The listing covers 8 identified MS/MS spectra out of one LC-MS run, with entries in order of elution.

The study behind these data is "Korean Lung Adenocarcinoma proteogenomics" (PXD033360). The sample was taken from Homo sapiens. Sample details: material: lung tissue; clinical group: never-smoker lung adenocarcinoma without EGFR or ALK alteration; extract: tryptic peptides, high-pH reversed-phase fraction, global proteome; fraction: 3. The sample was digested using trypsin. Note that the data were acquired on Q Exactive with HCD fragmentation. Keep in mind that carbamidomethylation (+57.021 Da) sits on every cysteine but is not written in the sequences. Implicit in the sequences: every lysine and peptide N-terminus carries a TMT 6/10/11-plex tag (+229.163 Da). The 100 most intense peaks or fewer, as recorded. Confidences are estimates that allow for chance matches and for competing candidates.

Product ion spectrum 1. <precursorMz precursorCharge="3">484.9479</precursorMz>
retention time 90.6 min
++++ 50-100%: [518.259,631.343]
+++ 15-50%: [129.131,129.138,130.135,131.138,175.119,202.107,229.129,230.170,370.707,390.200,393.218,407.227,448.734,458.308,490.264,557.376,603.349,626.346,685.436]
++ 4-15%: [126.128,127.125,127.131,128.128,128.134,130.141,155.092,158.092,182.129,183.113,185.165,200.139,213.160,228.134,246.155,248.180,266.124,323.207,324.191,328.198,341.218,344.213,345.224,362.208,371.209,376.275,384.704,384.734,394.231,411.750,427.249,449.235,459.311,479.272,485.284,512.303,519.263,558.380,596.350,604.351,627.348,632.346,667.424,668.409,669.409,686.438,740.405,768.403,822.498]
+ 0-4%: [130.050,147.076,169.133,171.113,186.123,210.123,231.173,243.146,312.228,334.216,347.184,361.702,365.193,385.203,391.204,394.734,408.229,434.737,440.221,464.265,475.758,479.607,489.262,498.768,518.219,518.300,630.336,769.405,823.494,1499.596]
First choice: CQLHQVIVAR
Match probability: 0.99
Share of listed intensity explained: 76%
Fragment annotation: [(175.119, "y_1+"), (246.155, "y_2+"), (345.224, "y_3+"), (458.308, "y_4+"), (557.376, "y_5+"), (685.436, "y_6+"), (822.498, "y_7+"), (411.750, "y_7++"), (390.200, "b_1+"), (518.259, "b_2+"), (631.343, "b_3+"), (768.403, "b_4+"), (384.704, "b_4++"), (448.734, "b_5++"), (158.092, "y_1-NH3+"), (229.129, "y_2-NH3+"), (328.198, "y_3-NH3+"), (668.409, "y_6-NH3+"), (440.221, "b_5-NH3++"), (489.262, "b_6-H2O++"), (362.208, "a_1+"), (490.264, "a_2+"), (603.349, "a_3+"), (740.405, "a_4+"), (479.272, "precursor-NH3+++"), (171.113, "internal-VA"), (185.165, "internal-VI-CO"), (200.139, "internal-QV-CO"), (213.160, "internal-VI"), (228.134, "internal-QV"), (266.124, "internal-HQ"), (312.228, "internal-VIV"), (341.218, "internal-QVI"), (365.193, "internal-HQV"), (230.170, "cleaved tag"), (126.128, "reporter"), (127.125, "reporter"), (127.131, "reporter"), (128.128, "reporter"), (128.134, "reporter"), (129.131, "reporter"), (129.138, "reporter"), (130.135, "reporter"), (130.141, "reporter"), (131.138, "reporter"), (231.173, "cleaved tag isotope"), (385.203, "b_4++ isotope"), (391.204, "b_1+ isotope"), (449.235, "b_5++ isotope"), (459.311, "y_4+ isotope"), (479.607, "precursor-NH3+++ isotope"), (519.263, "b_2+ isotope"), (558.380, "y_5+ isotope"), (604.351, "a_3+ isotope"), (632.346, "b_3+ isotope"), (669.409, "y_6-NH3+ isotope"), (686.438, "y_6+ isotope"), (769.405, "b_4+ isotope"), (823.494, "y_7+ isotope")]

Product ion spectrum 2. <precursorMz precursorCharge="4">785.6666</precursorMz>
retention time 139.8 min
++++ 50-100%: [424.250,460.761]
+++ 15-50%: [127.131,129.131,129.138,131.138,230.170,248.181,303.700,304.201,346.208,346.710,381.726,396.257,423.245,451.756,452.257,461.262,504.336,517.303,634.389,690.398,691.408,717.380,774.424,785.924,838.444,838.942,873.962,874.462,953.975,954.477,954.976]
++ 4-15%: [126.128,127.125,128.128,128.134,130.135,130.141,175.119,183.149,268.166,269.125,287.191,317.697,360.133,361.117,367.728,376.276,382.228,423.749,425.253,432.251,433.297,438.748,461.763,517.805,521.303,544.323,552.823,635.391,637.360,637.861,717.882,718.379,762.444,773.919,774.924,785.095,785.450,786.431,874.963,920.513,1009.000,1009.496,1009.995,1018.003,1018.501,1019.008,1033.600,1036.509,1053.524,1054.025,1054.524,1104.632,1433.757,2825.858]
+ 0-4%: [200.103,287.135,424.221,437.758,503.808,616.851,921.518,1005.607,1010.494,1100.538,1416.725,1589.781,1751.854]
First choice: GHPLGATGLAQCAELCWQLRGEAGK picked at isotope +1
Match probability: 0.99
Share of listed intensity explained: 84%
Fragment annotation: [(376.276, "y_1+"), (433.297, "y_2+"), (504.336, "y_3+"), (690.398, "y_5+"), (544.323, "y_8++"), (637.360, "y_9++"), (1433.757, "y_10+"), (717.380, "y_10++"), (773.919, "y_11++"), (838.444, "y_12++"), (873.962, "y_13++"), (953.975, "y_14++"), (1018.003, "y_15++"), (1053.524, "y_16++"), (287.191, "b_1+"), (424.250, "b_2+"), (521.303, "b_3+"), (634.389, "b_4+"), (317.697, "b_4++"), (346.208, "b_5++"), (762.444, "b_6+"), (381.726, "b_6++"), (432.251, "b_7++"), (920.513, "b_8+"), (460.761, "b_8++"), (1033.600, "b_9+"), (517.303, "b_9++"), (1104.632, "b_10+"), (552.823, "b_10++"), (616.851, "b_11++"), (1416.725, "y_10-NH3+"), (1009.000, "y_15-H2O++"), (1009.496, "y_15-NH3++"), (423.245, "b_7-H2O++"), (451.756, "b_8-H2O++"), (396.257, "a_2+"), (1005.607, "a_9+"), (200.103, "internal-AQ"), (268.166, "internal-PLG"), (287.135, "internal-GATG"), (360.133, "internal-AQC"), (361.117, "internal-CAE"), (230.170, "cleaved tag"), (126.128, "reporter"), (127.125, "reporter"), (127.131, "reporter"), (128.128, "reporter"), (128.134, "reporter"), (129.131, "reporter"), (129.138, "reporter"), (130.135, "reporter"), (130.141, "reporter"), (131.138, "reporter"), (346.710, "b_5++ isotope"), (382.228, "b_6++ isotope"), (423.749, "b_7-H2O++ isotope"), (425.253, "b_2+ isotope"), (452.257, "b_8-H2O++ isotope"), (461.262, "b_8++ isotope"), (461.763, "b_8++ 2nd isotope"), (517.805, "b_9++ isotope"), (635.391, "b_4+ isotope"), (637.861, "y_9++ isotope"), (717.882, "y_10++ isotope"), (718.379, "y_10++ 2nd isotope"), (774.424, "y_11++ isotope"), (774.924, "y_11++ 2nd isotope"), (838.942, "y_12++ isotope"), (874.462, "y_13++ isotope"), (874.963, "y_13++ 2nd isotope"), (921.518, "b_8+ isotope"), (954.477, "y_14++ isotope"), (954.976, "y_14++ 2nd isotope"), (1009.995, "y_15-NH3++ isotope"), (1010.494, "y_15-NH3++ 2nd isotope"), (1018.501, "y_15++ isotope"), (1019.008, "y_15++ 2nd isotope"), (1054.025, "y_16++ isotope"), (1054.524, "y_16++ 2nd isotope")]

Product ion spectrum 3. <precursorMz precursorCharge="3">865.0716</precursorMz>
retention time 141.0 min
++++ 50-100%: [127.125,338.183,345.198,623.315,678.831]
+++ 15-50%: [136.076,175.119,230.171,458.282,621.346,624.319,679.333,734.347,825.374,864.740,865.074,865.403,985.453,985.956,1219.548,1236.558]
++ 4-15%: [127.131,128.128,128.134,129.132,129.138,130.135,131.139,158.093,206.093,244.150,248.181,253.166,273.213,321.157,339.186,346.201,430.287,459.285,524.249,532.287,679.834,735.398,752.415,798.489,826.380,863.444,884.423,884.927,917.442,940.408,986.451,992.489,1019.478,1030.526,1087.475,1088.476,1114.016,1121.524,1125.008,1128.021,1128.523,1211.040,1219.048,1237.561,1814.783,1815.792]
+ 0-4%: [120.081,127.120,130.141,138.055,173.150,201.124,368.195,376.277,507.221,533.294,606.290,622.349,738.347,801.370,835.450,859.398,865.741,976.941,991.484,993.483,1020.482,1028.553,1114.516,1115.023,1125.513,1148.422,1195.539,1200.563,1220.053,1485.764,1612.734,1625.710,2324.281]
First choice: DIYNQEEDLRFDSDVGEYR picked at isotope +1
Match probability: 0.99
Share of listed intensity explained: 82%
Fragment annotation: [(175.119, "y_1+"), (338.183, "y_2+"), (524.249, "y_4+"), (623.315, "y_5+"), (738.347, "y_6+"), (825.374, "y_7+"), (940.408, "y_8+"), (1087.475, "y_9+"), (678.831, "y_11++"), (345.198, "b_1+"), (458.282, "b_2+"), (621.346, "b_3+"), (863.444, "b_5+"), (992.489, "b_6+"), (1121.524, "b_7+"), (1236.558, "b_8+"), (884.423, "b_12++"), (985.453, "b_14++"), (1128.021, "b_17++"), (158.093, "y_1-NH3+"), (321.157, "y_2-NH3+"), (507.221, "y_4-NH3+"), (606.290, "y_5-NH3+"), (976.941, "b_14-NH3++"), (430.287, "a_2+"), (835.450, "a_5+"), (864.740, "precursor+++"), (532.287, "internal-DLRF"), (120.081, "imm F"), (136.076, "imm Y"), (230.171, "cleaved tag"), (127.120, "reporter"), (127.125, "reporter"), (127.131, "reporter"), (128.128, "reporter"), (128.134, "reporter"), (129.132, "reporter"), (129.138, "reporter"), (130.135, "reporter"), (130.141, "reporter"), (131.139, "reporter"), (339.186, "y_2+ isotope"), (346.201, "b_1+ isotope"), (459.285, "b_2+ isotope"), (533.294, "internal-DLRF isotope"), (622.349, "b_3+ isotope"), (624.319, "y_5+ isotope"), (679.333, "y_11++ isotope"), (679.834, "y_11++ 2nd isotope"), (826.380, "y_7+ isotope"), (865.074, "precursor+++ isotope"), (865.403, "precursor+++ 2nd isotope"), (865.741, "precursor+++ 3rd isotope"), (884.927, "b_12++ isotope"), (985.956, "b_14++ isotope"), (986.451, "b_14++ 2nd isotope"), (1088.476, "y_9+ isotope"), (1128.523, "b_17++ isotope"), (1237.561, "b_8+ isotope")]

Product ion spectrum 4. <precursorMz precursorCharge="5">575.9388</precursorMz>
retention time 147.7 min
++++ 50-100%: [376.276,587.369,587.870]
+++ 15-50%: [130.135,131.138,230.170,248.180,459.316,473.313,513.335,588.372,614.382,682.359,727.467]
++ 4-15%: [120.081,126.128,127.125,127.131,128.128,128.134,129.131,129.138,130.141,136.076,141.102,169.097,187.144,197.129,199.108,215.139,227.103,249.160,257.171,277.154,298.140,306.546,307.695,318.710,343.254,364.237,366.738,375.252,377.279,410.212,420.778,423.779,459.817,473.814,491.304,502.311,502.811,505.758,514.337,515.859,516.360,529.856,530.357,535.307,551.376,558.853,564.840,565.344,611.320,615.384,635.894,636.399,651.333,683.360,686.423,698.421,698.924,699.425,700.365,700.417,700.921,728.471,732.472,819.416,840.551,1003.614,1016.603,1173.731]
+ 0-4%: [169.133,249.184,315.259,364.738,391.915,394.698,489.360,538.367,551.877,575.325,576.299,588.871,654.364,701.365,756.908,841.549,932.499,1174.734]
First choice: IHRLPVIDPESGNTLYILTHK picked at isotope +1
Match probability: 0.99
Share of listed intensity explained: 75%
Fragment annotation: [(376.276, "y_1+"), (513.335, "y_2+"), (257.171, "y_2++"), (614.382, "y_3+"), (307.695, "y_3++"), (727.467, "y_4+"), (364.237, "y_4++"), (840.551, "y_5+"), (420.778, "y_5++"), (1003.614, "y_6+"), (502.311, "y_6++"), (558.853, "y_7++"), (343.254, "b_1+"), (318.710, "b_3++"), (375.252, "b_4++"), (423.779, "b_5++"), (473.313, "b_6++"), (529.856, "b_7++"), (1173.731, "b_8+"), (587.369, "b_8++"), (391.915, "b_8+++"), (635.894, "b_9++"), (700.417, "b_10++"), (732.472, "b_4-NH3+"), (366.738, "b_4-NH3++"), (315.259, "a_1+"), (169.133, "internal-PV-CO"), (187.144, "internal-TL-CO"), (197.129, "internal-PV"), (199.108, "internal-PE-CO"), (215.139, "internal-TL"), (227.103, "internal-PE"), (249.160, "internal-LY-CO"), (277.154, "internal-LY"), (651.333, "internal-PVIDPE"), (136.076, "imm Y"), (230.170, "cleaved tag"), (126.128, "reporter"), (127.125, "reporter"), (127.131, "reporter"), (128.128, "reporter"), (128.134, "reporter"), (129.131, "reporter"), (129.138, "reporter"), (130.135, "reporter"), (130.141, "reporter"), (131.138, "reporter"), (364.738, "y_4++ isotope"), (377.279, "y_1+ isotope"), (473.814, "b_6++ isotope"), (502.811, "y_6++ isotope"), (514.337, "y_2+ isotope"), (530.357, "b_7++ isotope"), (587.870, "b_8++ isotope"), (588.372, "b_8++ 2nd isotope"), (588.871, "b_8++ 3rd isotope"), (615.384, "y_3+ isotope"), (636.399, "b_9++ isotope"), (700.921, "b_10++ isotope"), (728.471, "y_4+ isotope"), (841.549, "y_5+ isotope"), (1174.734, "b_8+ isotope")]

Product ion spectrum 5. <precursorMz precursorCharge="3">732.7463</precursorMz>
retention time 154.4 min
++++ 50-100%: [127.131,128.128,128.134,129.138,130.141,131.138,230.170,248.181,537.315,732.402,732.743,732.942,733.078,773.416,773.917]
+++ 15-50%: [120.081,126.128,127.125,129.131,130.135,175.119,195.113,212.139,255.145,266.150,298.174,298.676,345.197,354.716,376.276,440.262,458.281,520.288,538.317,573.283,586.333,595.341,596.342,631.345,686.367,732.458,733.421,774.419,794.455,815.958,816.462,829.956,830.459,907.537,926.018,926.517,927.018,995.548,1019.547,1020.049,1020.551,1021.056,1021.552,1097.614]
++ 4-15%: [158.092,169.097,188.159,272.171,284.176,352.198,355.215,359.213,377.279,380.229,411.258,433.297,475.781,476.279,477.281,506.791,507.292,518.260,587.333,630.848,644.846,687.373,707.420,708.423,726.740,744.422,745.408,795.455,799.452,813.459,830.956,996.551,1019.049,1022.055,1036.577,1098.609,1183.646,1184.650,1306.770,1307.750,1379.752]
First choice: DNNLLGRFELSGIPPAPR picked at isotope +1
Match probability: 0.99
Share of listed intensity explained: 61%
Fragment annotation: [(175.119, "y_1+"), (272.171, "y_2+"), (440.262, "y_4+"), (537.315, "y_5+"), (707.420, "y_7+"), (794.455, "y_8+"), (907.537, "y_9+"), (1036.577, "y_10+"), (1183.646, "y_11+"), (926.018, "y_17++"), (345.197, "b_1+"), (573.283, "b_3+"), (686.367, "b_4+"), (799.452, "b_5+"), (506.791, "b_7++"), (644.846, "b_9++"), (773.416, "b_12++"), (829.956, "b_13++"), (158.092, "y_1-NH3+"), (255.145, "y_2-NH3+"), (520.288, "y_5-NH3+"), (1019.547, "y_10-NH3+"), (1379.752, "y_13-NH3+"), (995.548, "b_7-NH3+"), (726.740, "precursor-NH3+++"), (169.097, "internal-PA"), (195.113, "internal-PP"), (266.150, "internal-PPA"), (120.081, "imm F"), (230.170, "cleaved tag"), (126.128, "reporter"), (127.125, "reporter"), (127.131, "reporter"), (128.128, "reporter"), (128.134, "reporter"), (129.131, "reporter"), (129.138, "reporter"), (130.135, "reporter"), (130.141, "reporter"), (131.138, "reporter"), (507.292, "b_7++ isotope"), (538.317, "y_5+ isotope"), (687.373, "b_4+ isotope"), (708.423, "y_7+ isotope"), (773.917, "b_12++ isotope"), (774.419, "b_12++ 2nd isotope"), (795.455, "y_8+ isotope"), (830.459, "b_13++ isotope"), (830.956, "b_13++ 2nd isotope"), (926.517, "y_17++ isotope"), (927.018, "y_17++ 2nd isotope"), (996.551, "b_7-NH3+ isotope"), (1020.551, "y_10-NH3+ isotope"), (1021.552, "y_10-NH3+ 2nd isotope"), (1184.650, "y_11+ isotope")]

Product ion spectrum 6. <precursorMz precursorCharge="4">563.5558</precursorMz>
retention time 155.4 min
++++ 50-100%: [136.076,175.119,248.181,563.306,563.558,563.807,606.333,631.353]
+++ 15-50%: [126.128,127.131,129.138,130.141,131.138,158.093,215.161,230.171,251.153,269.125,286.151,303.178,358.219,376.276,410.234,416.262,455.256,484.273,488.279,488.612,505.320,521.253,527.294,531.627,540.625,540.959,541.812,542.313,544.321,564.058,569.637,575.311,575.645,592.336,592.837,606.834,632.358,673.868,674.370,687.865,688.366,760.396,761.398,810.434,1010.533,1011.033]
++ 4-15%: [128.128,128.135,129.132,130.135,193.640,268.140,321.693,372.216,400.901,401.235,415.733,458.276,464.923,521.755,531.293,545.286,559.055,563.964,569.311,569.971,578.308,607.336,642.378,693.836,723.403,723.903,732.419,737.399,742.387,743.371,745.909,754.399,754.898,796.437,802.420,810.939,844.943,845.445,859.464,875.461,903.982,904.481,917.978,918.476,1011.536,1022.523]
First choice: RDLESLREYVESQLQR picked at isotope +1
Match probability: 0.99
Share of listed intensity explained: 67%
Fragment annotation: [(175.119, "y_1+"), (303.178, "y_2+"), (416.262, "y_3+"), (544.321, "y_4+"), (631.353, "y_5+"), (760.396, "y_6+"), (859.464, "y_7+"), (1022.523, "y_8+"), (754.399, "y_12++"), (875.461, "y_14++"), (193.640, "b_1++"), (251.153, "b_2++"), (372.216, "b_4++"), (415.733, "b_5++"), (410.234, "b_8+++"), (745.909, "b_10++"), (810.434, "b_11++"), (540.625, "b_11+++"), (569.637, "b_12+++"), (917.978, "b_13++"), (158.093, "y_1-NH3+"), (286.151, "y_2-NH3+"), (527.294, "y_4-NH3+"), (742.387, "y_6-H2O+"), (743.371, "y_6-NH3+"), (484.273, "b_2-NH3+"), (541.812, "b_7-NH3++"), (606.333, "b_8-NH3++"), (687.865, "b_9-NH3++"), (737.399, "b_10-NH3++"), (844.943, "b_12-H2O++"), (559.055, "precursor-NH3++++"), (563.306, "precursor++++"), (136.076, "imm Y"), (230.171, "cleaved tag"), (126.128, "reporter"), (127.131, "reporter"), (128.128, "reporter"), (128.135, "reporter"), (129.132, "reporter"), (129.138, "reporter"), (130.135, "reporter"), (130.141, "reporter"), (131.138, "reporter"), (540.959, "b_11+++ isotope"), (542.313, "b_7-NH3++ isotope"), (563.558, "precursor++++ isotope"), (563.807, "precursor++++ 2nd isotope"), (564.058, "precursor++++ 3rd isotope"), (569.971, "b_12+++ isotope"), (606.834, "b_8-NH3++ isotope"), (607.336, "b_8-NH3++ 2nd isotope"), (632.358, "y_5+ isotope"), (688.366, "b_9-NH3++ isotope"), (754.898, "y_12++ isotope"), (761.398, "y_6+ isotope"), (810.939, "b_11++ isotope"), (845.445, "b_12-H2O++ isotope"), (918.476, "b_13++ isotope")]

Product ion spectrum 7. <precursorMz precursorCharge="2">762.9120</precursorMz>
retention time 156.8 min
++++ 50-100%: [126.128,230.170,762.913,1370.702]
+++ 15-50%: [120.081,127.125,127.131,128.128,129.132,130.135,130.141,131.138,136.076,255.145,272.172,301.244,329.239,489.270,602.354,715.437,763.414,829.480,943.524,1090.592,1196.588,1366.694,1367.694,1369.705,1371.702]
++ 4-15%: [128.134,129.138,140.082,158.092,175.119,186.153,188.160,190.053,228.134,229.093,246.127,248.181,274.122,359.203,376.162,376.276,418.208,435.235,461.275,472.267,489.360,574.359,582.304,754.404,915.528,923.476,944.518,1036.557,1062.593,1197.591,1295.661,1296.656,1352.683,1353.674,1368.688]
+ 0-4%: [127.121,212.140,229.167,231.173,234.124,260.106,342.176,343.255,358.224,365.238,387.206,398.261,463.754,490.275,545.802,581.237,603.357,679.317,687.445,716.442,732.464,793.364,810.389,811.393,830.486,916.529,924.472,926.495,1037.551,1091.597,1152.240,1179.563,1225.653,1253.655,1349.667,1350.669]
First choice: VCLLNNFYPR
Match probability: 0.99
Share of listed intensity explained: 78%
Fragment annotation: [(175.119, "y_1+"), (272.172, "y_2+"), (435.235, "y_3+"), (582.304, "y_4+"), (810.389, "y_6+"), (923.476, "y_7+"), (1036.557, "y_8+"), (1196.588, "y_9+"), (329.239, "b_1+"), (489.270, "b_2+"), (602.354, "b_3+"), (715.437, "b_4+"), (829.480, "b_5+"), (943.524, "b_6+"), (1090.592, "b_7+"), (1253.655, "b_8+"), (158.092, "y_1-NH3+"), (255.145, "y_2-NH3+"), (418.208, "y_3-NH3+"), (679.317, "y_5-NH3+"), (793.364, "y_6-NH3+"), (1179.563, "y_9-NH3+"), (926.495, "b_6-NH3+"), (301.244, "a_1+"), (461.275, "a_2+"), (574.359, "a_3+"), (687.445, "a_4+"), (915.528, "a_6+"), (1062.593, "a_7+"), (1225.653, "a_8+"), (754.404, "precursor-NH3++"), (762.913, "precursor++"), (228.134, "internal-LN"), (229.093, "internal-NN"), (246.127, "internal-CL-CO"), (274.122, "internal-CL"), (342.176, "internal-LNN"), (376.162, "internal-NNF"), (387.206, "internal-CLL"), (120.081, "imm F"), (136.076, "imm Y"), (230.170, "cleaved tag"), (126.128, "reporter"), (127.121, "reporter"), (127.125, "reporter"), (127.131, "reporter"), (128.128, "reporter"), (128.134, "reporter"), (129.132, "reporter"), (129.138, "reporter"), (130.135, "reporter"), (130.141, "reporter"), (131.138, "reporter"), (231.173, "cleaved tag isotope"), (490.275, "b_2+ isotope"), (603.357, "b_3+ isotope"), (716.442, "b_4+ isotope"), (763.414, "precursor++ isotope"), (811.393, "y_6+ isotope"), (830.486, "b_5+ isotope"), (916.529, "a_6+ isotope"), (924.472, "y_7+ isotope"), (1091.597, "b_7+ isotope"), (1197.591, "y_9+ isotope")]

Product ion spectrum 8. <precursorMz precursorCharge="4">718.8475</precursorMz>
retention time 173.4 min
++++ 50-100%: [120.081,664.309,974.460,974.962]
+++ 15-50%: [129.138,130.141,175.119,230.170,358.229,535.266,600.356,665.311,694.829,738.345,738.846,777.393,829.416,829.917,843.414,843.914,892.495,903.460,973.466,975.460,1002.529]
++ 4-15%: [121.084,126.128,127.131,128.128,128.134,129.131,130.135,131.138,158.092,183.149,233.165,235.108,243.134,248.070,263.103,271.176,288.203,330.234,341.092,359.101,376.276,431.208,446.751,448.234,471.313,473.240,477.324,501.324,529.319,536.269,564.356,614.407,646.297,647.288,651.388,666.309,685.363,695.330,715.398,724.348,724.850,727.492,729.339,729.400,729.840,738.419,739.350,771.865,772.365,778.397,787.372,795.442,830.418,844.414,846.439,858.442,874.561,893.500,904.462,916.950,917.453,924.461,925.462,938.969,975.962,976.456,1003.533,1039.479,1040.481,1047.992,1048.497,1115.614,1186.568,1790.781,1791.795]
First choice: QLEEEDGSRDSPLFDFIESCLR picked at isotope +1
Match probability: 0.99
Share of listed intensity explained: 73%
Fragment annotation: [(175.119, "y_1+"), (288.203, "y_2+"), (448.234, "y_3+"), (535.266, "y_4+"), (664.309, "y_5+"), (777.393, "y_6+"), (924.461, "y_7+"), (1039.479, "y_8+"), (358.229, "b_1+"), (471.313, "b_2+"), (600.356, "b_3+"), (729.400, "b_4+"), (858.442, "b_5+"), (973.466, "b_6+"), (694.829, "b_10++"), (738.345, "b_11++"), (843.414, "b_13++"), (916.950, "b_14++"), (974.460, "b_15++"), (1047.992, "b_16++"), (158.092, "y_1-NH3+"), (271.176, "y_2-NH3+"), (431.208, "y_3-NH3+"), (646.297, "y_5-H2O+"), (647.288, "y_5-NH3+"), (729.339, "b_11-H2O++"), (330.234, "a_1+"), (235.108, "internal-FD-CO"), (243.134, "internal-LE"), (248.070, "internal-SC"), (263.103, "internal-FD"), (473.240, "internal-PLFD"), (120.081, "imm F"), (230.170, "cleaved tag"), (126.128, "reporter"), (127.131, "reporter"), (128.128, "reporter"), (128.134, "reporter"), (129.131, "reporter"), (129.138, "reporter"), (130.135, "reporter"), (130.141, "reporter"), (131.138, "reporter"), (121.084, "imm F isotope"), (536.269, "y_4+ isotope"), (665.311, "y_5+ isotope"), (666.309, "y_5+ 2nd isotope"), (695.330, "b_10++ isotope"), (729.840, "b_11-H2O++ isotope"), (738.846, "b_11++ isotope"), (739.350, "b_11++ 2nd isotope"), (778.397, "y_6+ isotope"), (843.914, "b_13++ isotope"), (844.414, "b_13++ 2nd isotope"), (917.453, "b_14++ isotope"), (925.462, "y_7+ isotope"), (974.962, "b_15++ isotope"), (975.460, "b_15++ 2nd isotope"), (975.962, "b_15++ 3rd isotope"), (1040.481, "y_8+ isotope"), (1048.497, "b_16++ isotope")]